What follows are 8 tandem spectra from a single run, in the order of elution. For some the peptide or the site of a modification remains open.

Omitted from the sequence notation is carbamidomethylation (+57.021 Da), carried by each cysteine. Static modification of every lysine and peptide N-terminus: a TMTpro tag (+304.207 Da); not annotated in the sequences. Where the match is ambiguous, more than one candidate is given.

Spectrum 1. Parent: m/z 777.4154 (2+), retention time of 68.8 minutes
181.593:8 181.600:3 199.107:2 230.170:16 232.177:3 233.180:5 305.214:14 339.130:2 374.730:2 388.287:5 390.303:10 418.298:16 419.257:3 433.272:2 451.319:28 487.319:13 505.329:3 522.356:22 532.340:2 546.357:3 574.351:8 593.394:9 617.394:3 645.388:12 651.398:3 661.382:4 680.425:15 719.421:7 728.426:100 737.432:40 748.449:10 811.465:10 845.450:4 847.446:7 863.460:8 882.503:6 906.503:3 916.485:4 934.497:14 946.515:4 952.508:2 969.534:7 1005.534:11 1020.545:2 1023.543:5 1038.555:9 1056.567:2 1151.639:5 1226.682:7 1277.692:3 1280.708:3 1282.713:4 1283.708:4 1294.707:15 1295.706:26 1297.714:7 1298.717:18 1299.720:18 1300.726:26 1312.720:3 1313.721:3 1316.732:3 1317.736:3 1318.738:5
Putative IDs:
- LS[Phospho]SAMSAAK: 95%
PTMs: phosphorylation on S2 | Formula: C51[13C]14H115N12[15N]4O22PS | Calculated mass: 1552.8181 Da | Precursor error: -1.2 ppm
Peak labels:
181.593 8 ?
181.600 3 ?
199.107 2 ?
230.170 16 ?
232.177 3 ?
233.180 5 ?
305.214 14 intact tag
339.130 2 ?
374.730 2 ?
388.287 5 ?
390.303 10 a1
418.298 16 b1
419.257 3 ?
433.272 2 ?
451.319 28 y1
487.319 13 b2-H3PO4
505.329 3 y2-NH3
522.356 22 y2
532.340 2 ?
546.357 3 ?
574.351 8 b3-H3PO4
593.394 9 y3
617.394 3 ?
645.388 12 b4-H3PO4
651.398 3 ?
661.382 4 ?
680.425 15 y4
719.421 7 ?
728.426 100 prec-H3PO4²⁺
737.432 40 ?
748.449 10 ?
811.465 10 y5
845.450 4 ?
847.446 7 ?
863.460 8 b6-H3PO4
882.503 6 y6
906.503 3 ?
916.485 4 ?
934.497 14 b7-H3PO4
946.515 4 ?
952.508 2 y7-NH3
969.534 7 y7
1005.534 11 b8-H3PO4
1020.545 2 ?
1023.543 5 ?
1038.555 9 y8-H3PO4
1056.567 2 ?
1151.639 5 ?
1226.682 7 ?
1277.692 3 ?
1280.708 3 ?
1282.713 4 ?
1283.708 4 ?
1294.707 15 ?
1295.706 26 ?
1297.714 7 ?
1298.717 18 ?
1299.720 18 ?
1300.726 26 ?
1312.720 3 ?
1313.721 3 ?
1316.732 3 ?
1317.736 3 ?
1318.738 5 ?

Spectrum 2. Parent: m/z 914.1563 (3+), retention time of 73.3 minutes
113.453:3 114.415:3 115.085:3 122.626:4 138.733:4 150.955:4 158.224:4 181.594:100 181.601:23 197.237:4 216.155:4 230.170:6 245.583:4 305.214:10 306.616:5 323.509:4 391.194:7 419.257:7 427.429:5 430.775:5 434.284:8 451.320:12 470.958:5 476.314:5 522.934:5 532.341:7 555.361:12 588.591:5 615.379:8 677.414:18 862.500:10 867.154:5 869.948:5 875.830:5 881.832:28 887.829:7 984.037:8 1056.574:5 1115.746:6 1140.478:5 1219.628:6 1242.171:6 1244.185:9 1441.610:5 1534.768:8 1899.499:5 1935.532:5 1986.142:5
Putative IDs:
- NLT[Phospho]SSSLNDISDKPEK: 30%
- NLTSS[Phospho]SLNDISDKPEK: 20%
- NLTS[Phospho]SSLNDISDKPEK: 15%
- NLTSSSLNDIS[Phospho]DKPEK: 10%
Localization is not certain.
Peak labels, taking the likeliest candidate:
113.453 3 ?
114.415 3 ?
115.085 3 ?
122.626 4 ?
138.733 4 ?
150.955 4 ?
158.224 4 ?
181.594 100 ?
181.601 23 ?
197.237 4 ?
216.155 4 ?
230.170 6 ?
245.583 4 ?
305.214 10 intact tag
306.616 5 ?
323.509 4 ?
391.194 7 ?
419.257 7 b1
427.429 5 ?
430.775 5 ?
434.284 8 ?
451.320 12 y1
470.958 5 ?
476.314 5 ?
522.934 5 ?
532.341 7 b2
555.361 12 y4²⁺
588.591 5 ?
615.379 8 b3-H3PO4
677.414 18 y3
862.500 10 ?
867.154 5 ?
869.948 5 ?
875.830 5 ?
881.832 28 ?
887.829 7 ?
984.037 8 ?
1056.574 5 ?
1115.746 6 ?
1140.478 5 ?
1219.628 6 ?
1242.171 6 ?
1244.185 9 ?
1441.610 5 ?
1534.768 8 ?
1899.499 5 ?
1935.532 5 ?
1986.142 5 ?

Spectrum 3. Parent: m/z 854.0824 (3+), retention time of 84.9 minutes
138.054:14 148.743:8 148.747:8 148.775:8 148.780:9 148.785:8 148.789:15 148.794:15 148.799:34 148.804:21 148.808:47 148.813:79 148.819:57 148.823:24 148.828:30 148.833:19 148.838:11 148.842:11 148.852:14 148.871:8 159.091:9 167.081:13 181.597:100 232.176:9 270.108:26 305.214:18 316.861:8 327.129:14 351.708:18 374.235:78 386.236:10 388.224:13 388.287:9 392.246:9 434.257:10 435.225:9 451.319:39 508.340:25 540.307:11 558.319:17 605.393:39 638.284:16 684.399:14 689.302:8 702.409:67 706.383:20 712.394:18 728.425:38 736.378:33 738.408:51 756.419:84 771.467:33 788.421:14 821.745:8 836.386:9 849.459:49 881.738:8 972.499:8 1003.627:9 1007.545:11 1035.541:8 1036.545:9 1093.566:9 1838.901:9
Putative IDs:
- ESSQLWGCGPGDLPS[Phospho]PGK: 90%
PTMs: phosphorylation on S15 | Formula: C96[13C]14H173N24[15N]4O37PS | Calculated mass: 2559.2326 Da | Precursor error: -2.8 ppm
Peak labels:
138.054 14 ?
148.743 8 ?
148.747 8 ?
148.775 8 ?
148.780 9 ?
148.785 8 ?
148.789 15 ?
148.794 15 ?
148.799 34 ?
148.804 21 ?
148.808 47 ?
148.813 79 ?
148.819 57 ?
148.823 24 ?
148.828 30 ?
148.833 19 ?
148.838 11 ?
148.842 11 ?
148.852 14 ?
148.871 8 ?
159.091 9 Imm-W
167.081 13 ?
181.597 100 ?
232.176 9 ?
270.108 26 ?
305.214 18 intact tag
316.861 8 ?
327.129 14 ?
351.708 18 ?
374.235 78 ?
386.236 10 y5-H3PO4²⁺
388.224 13 ?
388.287 9 ?
392.246 9 ?
434.257 10 b1
435.225 9 y5²⁺
451.319 39 y1
508.340 25 y2
540.307 11 ?
558.319 17 ?
605.393 39 y3
638.284 16 ?
684.399 14 ?
689.302 8 ?
702.409 67 ?
706.383 20 ?
712.394 18 ?
728.425 38 ?
736.378 33 b4
738.408 51 ?
756.419 84 ?
771.467 33 y5-H3PO4
788.421 14 ?
821.745 8 ?
836.386 9 ?
849.459 49 b5
881.738 8 ?
972.499 8 ?
1003.627 9 ?
1007.545 11 a6
1035.541 8 b6
1036.545 9 b6 isotope
1093.566 9 ?
1838.901 9 ?

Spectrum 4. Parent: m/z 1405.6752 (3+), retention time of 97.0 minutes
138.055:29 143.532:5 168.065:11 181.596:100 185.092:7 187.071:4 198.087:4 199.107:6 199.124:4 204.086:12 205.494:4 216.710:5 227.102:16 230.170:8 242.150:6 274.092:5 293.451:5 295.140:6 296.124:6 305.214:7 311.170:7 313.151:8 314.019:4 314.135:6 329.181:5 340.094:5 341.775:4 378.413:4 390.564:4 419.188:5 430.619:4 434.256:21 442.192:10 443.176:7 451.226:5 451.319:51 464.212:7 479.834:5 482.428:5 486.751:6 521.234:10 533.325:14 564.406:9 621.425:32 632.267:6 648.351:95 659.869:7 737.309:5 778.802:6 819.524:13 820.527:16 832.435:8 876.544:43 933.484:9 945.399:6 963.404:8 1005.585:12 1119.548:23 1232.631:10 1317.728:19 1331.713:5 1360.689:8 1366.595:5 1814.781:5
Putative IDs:
- EVDPSTGELQS[Phospho]LQMPESEGPSSLDPSQEGPTGLK: 30%
- EVDPSTGELQSLQMPESEGPSS[Phospho]LDPSQEGPTGLK: 20%
- EVDPSTGELQSLQMPESEGPS[Phospho]SLDPSQEGPTGLK: 20%
- EVDPSTGELQSLQMPES[Phospho]EGPSSLDPSQEGPTGLK: 20%
Localization is not certain.
Peak labels, taking the likeliest candidate:
138.055 29 ?
143.532 5 ?
168.065 11 ?
181.596 100 ?
185.092 7 int PS
187.071 4 int GE
198.087 4 ?
199.107 6 int PT
199.124 4 ?
204.086 12 ?
205.494 4 ?
216.710 5 ?
227.102 16 int PE
230.170 8 ?
242.150 6 int LQ
274.092 5 ?
293.451 5 ?
295.140 6 int PSQ-H2O
296.124 6 int PES-H2O
305.214 7 intact tag
311.170 7 ?
313.151 8 int PSQ
314.019 4 ?
314.135 6 int PES
329.181 5 ?
340.094 5 ?
341.775 4 ?
378.413 4 ?
390.564 4 ?
419.188 5 ?
430.619 4 ?
434.256 21 b1
442.192 10 int PSQE
443.176 7 int PESE
451.226 5 ?
451.319 51 y1
464.212 7 ?
479.834 5 ?
482.428 5 ?
486.751 6 ?
521.234 10 ?
533.325 14 b2
564.406 9 y2
621.425 32 y3
632.267 6 ?
648.351 95 b3
659.869 7 ?
737.309 5 ?
778.802 6 ?
819.524 13 y5
820.527 16 ?
832.435 8 b5
876.544 43 y6
933.484 9 b6
945.399 6 ?
963.404 8 ?
1005.585 12 y7
1119.548 23 b8
1232.631 10 b9
1317.728 19 y10
1331.713 5 ?
1360.689 8 b10
1366.595 5 ?
1814.781 5 ?

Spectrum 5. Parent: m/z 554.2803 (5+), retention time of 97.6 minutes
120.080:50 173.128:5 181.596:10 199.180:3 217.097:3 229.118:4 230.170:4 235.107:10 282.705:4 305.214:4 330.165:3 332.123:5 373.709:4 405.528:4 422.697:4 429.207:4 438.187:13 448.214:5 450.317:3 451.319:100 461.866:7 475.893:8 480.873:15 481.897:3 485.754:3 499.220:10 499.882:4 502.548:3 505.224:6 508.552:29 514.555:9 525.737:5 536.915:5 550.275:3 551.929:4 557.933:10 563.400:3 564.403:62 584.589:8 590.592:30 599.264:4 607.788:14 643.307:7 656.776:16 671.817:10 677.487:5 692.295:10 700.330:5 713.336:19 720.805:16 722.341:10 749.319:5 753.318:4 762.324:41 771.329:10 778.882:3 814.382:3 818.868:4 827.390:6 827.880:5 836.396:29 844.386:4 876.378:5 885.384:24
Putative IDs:
- RTS[Phospho]DSHEDAGTLDFSSLLK: 55%
- RT[Phospho]SDSHEDAGTLDFSSLLK: 40%
Localization is not certain.
Peak labels, taking the likeliest candidate:
120.080 50 Imm-F
173.128 5 ?
181.596 10 ?
199.180 3 ?
217.097 3 int FS-H2O
229.118 4 int LD
230.170 4 ?
235.107 10 int FS
282.705 4 y2²⁺
305.214 4 intact tag
330.165 3 int TLD
332.123 5 ?
373.709 4 b4-H3PO4²⁺
405.528 4 ?
422.697 4 b4²⁺
429.207 4 ?
438.187 13 b8³⁺
448.214 5 ?
450.317 3 ?
451.319 100 y1
461.866 7 b9³⁺
475.893 8 ?
480.873 15 b10³⁺
481.897 3 ?
485.754 3 b6-H3PO4²⁺
499.220 10 ?
499.882 4 ?
502.548 3 ?
505.224 6 ?
508.552 29 ?
514.555 9 b11³⁺
525.737 5 b6-H2O²⁺
536.915 5 ?
550.275 3 b7-H3PO4²⁺
551.929 4 ?
557.933 10 ?
563.400 3 ?
564.403 62 y2
584.589 8 ?
590.592 30 b13³⁺
599.264 4 b7²⁺
607.788 14 b8-H3PO4²⁺
643.307 7 b9-H3PO4²⁺
656.776 16 b8²⁺
671.817 10 b10-H3PO4²⁺
677.487 5 y3
692.295 10 b9²⁺
700.330 5 ?
713.336 19 ?
720.805 16 b10²⁺
722.341 10 b11-H3PO4²⁺
749.319 5 ?
753.318 4 ?
762.324 41 b11-H2O²⁺
771.329 10 b11²⁺
778.882 3 b12-H3PO4²⁺
814.382 3 ?
818.868 4 b12-H2O²⁺
827.390 6 ?
827.880 5 ?
836.396 29 b13-H3PO4²⁺
844.386 4 b4
876.378 5 b13-H2O²⁺
885.384 24 b13²⁺

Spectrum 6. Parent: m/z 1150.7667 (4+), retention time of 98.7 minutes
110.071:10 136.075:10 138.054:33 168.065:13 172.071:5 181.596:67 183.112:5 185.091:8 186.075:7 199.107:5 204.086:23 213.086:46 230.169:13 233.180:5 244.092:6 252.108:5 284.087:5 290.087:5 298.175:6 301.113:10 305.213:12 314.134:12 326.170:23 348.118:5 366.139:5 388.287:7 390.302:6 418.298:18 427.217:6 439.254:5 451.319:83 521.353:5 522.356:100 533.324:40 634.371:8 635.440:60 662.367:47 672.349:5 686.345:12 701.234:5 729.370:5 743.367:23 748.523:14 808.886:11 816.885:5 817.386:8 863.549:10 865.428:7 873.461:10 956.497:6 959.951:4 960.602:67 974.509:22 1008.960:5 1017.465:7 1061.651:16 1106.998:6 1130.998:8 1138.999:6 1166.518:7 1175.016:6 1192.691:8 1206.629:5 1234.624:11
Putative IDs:
- IDEPNTPYHNMIGDDEDAYSDS[Phospho]EGNEVM[Oxidation]TPDILAK: 40%
- IDEPNTPYHNMIGDDEDAYS[Phospho]DSEGNEVM[Oxidation]TPDILAK: 30%
- IDEPNTPYHNMIGDDEDAY[Phospho]SDSEGNEVM[Oxidation]TPDILAK: 20%
Localization is not certain.
Peak labels, taking the likeliest candidate:
110.071 10 Imm-H
136.075 10 Imm-Y
138.054 33 ?
168.065 13 ?
172.071 5 int GN
181.596 67 ?
183.112 5 ?
185.091 8 int PD-CO
186.075 7 ?
199.107 5 int TP
204.086 23 ?
213.086 46 int PD
230.169 13 ?
233.180 5 ?
244.092 6 int NE
252.108 5 int HN
284.087 5 ?
290.087 5 ?
298.175 6 ?
301.113 10 int EGN
305.213 12 intact tag
314.134 12 int TPD
326.170 23 int PDI
348.118 5 ?
366.139 5 ?
388.287 7 ?
390.302 6 a1
418.298 18 b1
427.217 6 int TPDI
439.254 5 int PDIL
451.319 83 y1
521.353 5 ?
522.356 100 y2
533.324 40 b2
634.371 8 a3
635.440 60 y3
662.367 47 b3
672.349 5 ?
686.345 12 b9²⁺
701.234 5 ?
729.370 5 ?
743.367 23 b10²⁺
748.523 14 y4
808.886 11 b11²⁺
816.885 5 ?
817.386 8 ?
863.549 10 y5
865.428 7 b12²⁺
873.461 10 b5
956.497 6 b6-H2O
959.951 4 ?
960.602 67 y6
974.509 22 b6
1008.960 5 b15²⁺
1017.465 7 ?
1061.651 16 y7
1106.998 6 ?
1130.998 8 b17²⁺
1138.999 6 ?
1166.518 7 b18²⁺
1175.016 6 ?
1192.691 8 ?
1206.629 5 a8
1234.624 11 b8

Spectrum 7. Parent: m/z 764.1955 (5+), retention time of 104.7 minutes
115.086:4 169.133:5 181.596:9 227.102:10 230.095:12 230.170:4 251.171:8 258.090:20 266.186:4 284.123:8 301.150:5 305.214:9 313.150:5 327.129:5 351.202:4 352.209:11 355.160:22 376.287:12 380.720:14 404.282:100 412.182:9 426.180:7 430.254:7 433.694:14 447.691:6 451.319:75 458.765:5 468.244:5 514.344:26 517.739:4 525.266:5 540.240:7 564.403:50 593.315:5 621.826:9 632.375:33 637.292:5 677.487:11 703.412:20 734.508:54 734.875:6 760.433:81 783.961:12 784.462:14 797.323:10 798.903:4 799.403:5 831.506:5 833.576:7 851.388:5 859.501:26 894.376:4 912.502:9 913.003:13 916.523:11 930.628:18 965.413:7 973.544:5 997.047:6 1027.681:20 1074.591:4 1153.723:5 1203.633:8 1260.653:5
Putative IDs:
- VPMAGVGGTEGPEQLPAPCPSQTGS[Phospho]PPVGLIK: 90%
PTMs: phosphorylation on S25 | Formula: C152[13C]14H273N38[15N]4O53PS2 | Calculated mass: 3815.9488 Da | Precursor error: -2.0 ppm
Peak labels:
115.086 4 ?
169.133 5 ?
181.596 9 ?
227.102 10 int PE
230.095 12 int PC-CO
230.170 4 ?
251.171 8 ?
258.090 20 int PC
266.186 4 ?
284.123 8 int EGP
301.150 5 ?
305.214 9 intact tag
313.150 5 int PSQ
327.129 5 ?
351.202 4 int PPVG
352.209 11 ?
355.160 22 int PEQ
376.287 12 a1
380.720 14 ?
404.282 100 b1
412.182 9 int GPEQ
426.180 7 int PAPC
430.254 7 ?
433.694 14 ?
447.691 6 ?
451.319 75 y1
458.765 5 ?
468.244 5 int PEQL
514.344 26 y7²⁺
517.739 4 ?
525.266 5 ?
540.240 7 ?
564.403 50 y2
593.315 5 ?
621.826 9 ?
632.375 33 b3
637.292 5 ?
677.487 11 y3
703.412 20 b4
734.508 54 y4
734.875 6 ?
760.433 81 b5
783.961 12 y13-H3PO4²⁺
784.462 14 y13-H3PO4²⁺ isotope
797.323 10 ?
798.903 4 ?
799.403 5 ?
831.506 5 a6
833.576 7 y5
851.388 5 ?
859.501 26 b6
894.376 4 ?
912.502 9 y15-H3PO4²⁺
913.003 13 y15-H3PO4²⁺ isotope
916.523 11 b7
930.628 18 y6
965.413 7 ?
973.544 5 b8
997.047 6 ?
1027.681 20 y7
1074.591 4 b9
1153.723 5 y9-H3PO4
1203.633 8 b10
1260.653 5 b11

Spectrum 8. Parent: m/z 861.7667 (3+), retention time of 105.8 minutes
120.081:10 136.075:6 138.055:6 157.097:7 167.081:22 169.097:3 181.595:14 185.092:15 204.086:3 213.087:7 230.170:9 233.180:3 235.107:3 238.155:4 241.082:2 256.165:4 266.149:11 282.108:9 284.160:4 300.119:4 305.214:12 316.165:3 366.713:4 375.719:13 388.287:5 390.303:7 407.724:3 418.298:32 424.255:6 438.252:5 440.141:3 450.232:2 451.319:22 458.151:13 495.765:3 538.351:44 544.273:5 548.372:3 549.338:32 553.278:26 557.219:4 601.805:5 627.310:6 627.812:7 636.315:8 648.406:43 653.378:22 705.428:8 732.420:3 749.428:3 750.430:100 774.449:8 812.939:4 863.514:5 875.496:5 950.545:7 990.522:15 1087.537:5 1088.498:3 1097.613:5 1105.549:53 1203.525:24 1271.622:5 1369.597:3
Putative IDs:
- IMVGS[Phospho]TDDPSVFSLPDSK: 85%
- IMVGST[Phospho]DDPSVFSLPDSK: 15%
Localization is not certain.
PTMs: phosphorylation on S5 | Formula: C98[13C]14H182N21[15N]4O39PS | Calculated mass: 2582.2836 Da | Precursor error: -2.1 ppm
Peak labels, taking the likeliest candidate:
120.081 10 Imm-F
136.075 6 ?
138.055 6 ?
157.097 7 int VG
167.081 22 int PS-H2O
169.097 3 ?
181.595 14 ?
185.092 15 int PS
204.086 3 ?
213.087 7 int DP
230.170 9 ?
233.180 3 ?
235.107 3 int FS
238.155 4 ?
241.082 2 ?
256.165 4 ?
266.149 11 int PSV-H2O
282.108 9 int DPS-H2O
284.160 4 int PSV
300.119 4 int DPS
305.214 12 intact tag
316.165 3 ?
366.713 4 y4-H2O²⁺
375.719 13 y4²⁺
388.287 5 ?
390.303 7 a1
407.724 3 ?
418.298 32 b1
424.255 6 ?
438.252 5 ?
440.141 3 ?
450.232 2 ?
451.319 22 y1
458.151 13 ?
495.765 3 ?
538.351 44 y2
544.273 5 ?
548.372 3 ?
549.338 32 b2
553.278 26 ?
557.219 4 ?
601.805 5 ?
627.310 6 ?
627.812 7 ?
636.315 8 ?
648.406 43 b3
653.378 22 y3
705.428 8 b4
732.420 3 y4-H2O
749.428 3 ?
750.430 100 y4
774.449 8 b5-H3PO4
812.939 4 ?
863.514 5 y5
875.496 5 b6-H3PO4
950.545 7 y6
990.522 15 b7-H3PO4
1087.537 5 ?
1088.498 3 b7
1097.613 5 y7
1105.549 53 b8-H3PO4
1203.525 24 b8
1271.622 5 ?
1369.597 3 b10-H2O

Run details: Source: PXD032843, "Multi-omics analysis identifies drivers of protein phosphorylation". Sample source (organism): Mus musculus. Recorded for this sample: strain: Collaborative Cross strains (mixed in multiplex); material: heart; treatment: fasted 6 hours; extract: Fe-NTA phosphopeptide enrichment; multiplexed samples: male and female mice of 58 Collaborative Cross strains plus pooled reference. Enzyme used for proteolysis: trypsin. These are HCD spectra.